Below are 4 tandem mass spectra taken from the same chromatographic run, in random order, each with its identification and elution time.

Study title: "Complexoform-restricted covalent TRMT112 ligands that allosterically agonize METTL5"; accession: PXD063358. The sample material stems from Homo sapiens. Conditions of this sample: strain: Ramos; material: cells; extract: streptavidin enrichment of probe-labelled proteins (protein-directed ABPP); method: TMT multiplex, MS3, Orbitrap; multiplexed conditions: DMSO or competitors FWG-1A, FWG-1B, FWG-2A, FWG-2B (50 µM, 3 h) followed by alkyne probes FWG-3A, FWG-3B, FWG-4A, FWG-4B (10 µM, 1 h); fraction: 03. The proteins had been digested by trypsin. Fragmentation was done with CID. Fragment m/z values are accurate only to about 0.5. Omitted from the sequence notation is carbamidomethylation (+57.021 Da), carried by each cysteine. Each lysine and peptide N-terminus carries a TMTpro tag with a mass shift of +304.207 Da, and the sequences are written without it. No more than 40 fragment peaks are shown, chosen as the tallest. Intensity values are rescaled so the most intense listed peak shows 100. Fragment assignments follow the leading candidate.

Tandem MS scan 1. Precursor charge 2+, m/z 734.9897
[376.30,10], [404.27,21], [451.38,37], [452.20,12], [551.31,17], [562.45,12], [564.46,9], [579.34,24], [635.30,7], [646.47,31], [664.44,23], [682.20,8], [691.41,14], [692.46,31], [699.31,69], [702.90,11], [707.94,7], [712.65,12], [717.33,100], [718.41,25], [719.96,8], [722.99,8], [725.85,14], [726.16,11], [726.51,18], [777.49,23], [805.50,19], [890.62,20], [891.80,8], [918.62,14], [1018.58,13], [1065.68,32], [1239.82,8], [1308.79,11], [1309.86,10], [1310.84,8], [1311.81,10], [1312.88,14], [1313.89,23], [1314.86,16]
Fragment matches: y1 451.38 | y6 1065.68 | y3 692.46 | b3-H2O 646.47 | y2 579.34 | b4 777.49 | b3 664.44 | b1 404.27 | b5 890.62 | y4 805.50 | b2 551.31 | prec-H2O^2+ 725.85 | y5 918.62 | b6 1018.58 | y1 isotope 452.20 | a1 376.30 | b5 isotope 891.80
Possible peptides:
#1 VFLLLQK (confidence 99%)
Elution time: 148.0 minutes

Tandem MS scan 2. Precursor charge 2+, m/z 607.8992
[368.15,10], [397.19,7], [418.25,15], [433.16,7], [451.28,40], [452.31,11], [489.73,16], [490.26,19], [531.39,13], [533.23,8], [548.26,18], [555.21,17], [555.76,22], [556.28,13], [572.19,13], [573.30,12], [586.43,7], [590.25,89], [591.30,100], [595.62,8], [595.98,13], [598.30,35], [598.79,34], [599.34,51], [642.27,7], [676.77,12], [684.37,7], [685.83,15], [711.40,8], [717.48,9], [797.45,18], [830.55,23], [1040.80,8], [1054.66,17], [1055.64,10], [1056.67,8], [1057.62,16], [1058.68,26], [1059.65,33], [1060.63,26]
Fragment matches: prec-H2O^2+ 599.34 | b4 830.55 | y6 797.45 | b1 418.25 | b2 531.39 | y3-NH3 368.15 | b3 717.48 | b6 1040.80 | y5 684.37
Possible peptides:
#1 LIWLPLR (confidence 99%)
Elution time: 152.0 minutes

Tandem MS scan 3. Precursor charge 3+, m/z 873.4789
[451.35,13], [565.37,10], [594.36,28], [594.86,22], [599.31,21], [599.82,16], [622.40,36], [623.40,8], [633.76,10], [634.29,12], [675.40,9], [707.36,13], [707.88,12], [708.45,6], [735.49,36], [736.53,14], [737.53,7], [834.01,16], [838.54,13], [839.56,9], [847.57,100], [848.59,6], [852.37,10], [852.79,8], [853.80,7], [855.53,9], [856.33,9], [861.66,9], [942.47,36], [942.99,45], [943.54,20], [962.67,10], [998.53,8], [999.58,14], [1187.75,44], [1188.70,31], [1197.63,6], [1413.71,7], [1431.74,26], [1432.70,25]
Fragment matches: y9 1187.75 | b15^2+ 942.47 | y3 622.40 | y4 735.49 | y9 isotope 1188.70 | y9^2+ 594.36 | b10 1431.74 | b10 isotope 1432.70 | b8^2+ 599.31 | y4 isotope 736.53 | y1 451.35 | b10-H2O^2+ 707.36 | b5 838.54 | y2 565.37 | b9-H2O^2+ 633.76 | y6 962.67 | b4 675.40 | b5 isotope 839.56 | y3 isotope 623.40 | b6 998.53 | b10-H2O 1413.71 | y5 848.59 | b8 1197.63
Possible peptides:
#1 LGTVYCQASFPGANIIGNK (confidence 99%)
Elution time: 130.5 minutes

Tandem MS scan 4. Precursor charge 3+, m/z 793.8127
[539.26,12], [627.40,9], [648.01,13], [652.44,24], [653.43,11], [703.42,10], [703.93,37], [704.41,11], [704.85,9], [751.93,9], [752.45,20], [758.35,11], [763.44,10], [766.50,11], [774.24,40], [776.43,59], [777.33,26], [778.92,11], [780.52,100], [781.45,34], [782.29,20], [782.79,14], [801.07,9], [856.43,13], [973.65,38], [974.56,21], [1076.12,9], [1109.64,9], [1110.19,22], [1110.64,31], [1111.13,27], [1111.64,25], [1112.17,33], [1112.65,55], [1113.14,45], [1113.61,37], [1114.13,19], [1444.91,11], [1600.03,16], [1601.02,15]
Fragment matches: b4 780.52 | y9 973.65 | b4 isotope 781.45 | b3 652.44 | y12 1600.03 | y12 isotope 1601.02 | b2 539.26 | b3 isotope 653.43 | y7 763.44 | y10^2+ 703.42 | y11^2+ 751.93
Possible peptides:
#1 SFLQPPKPLSSLSTLR (confidence 99%)
Elution time: 133.2 minutes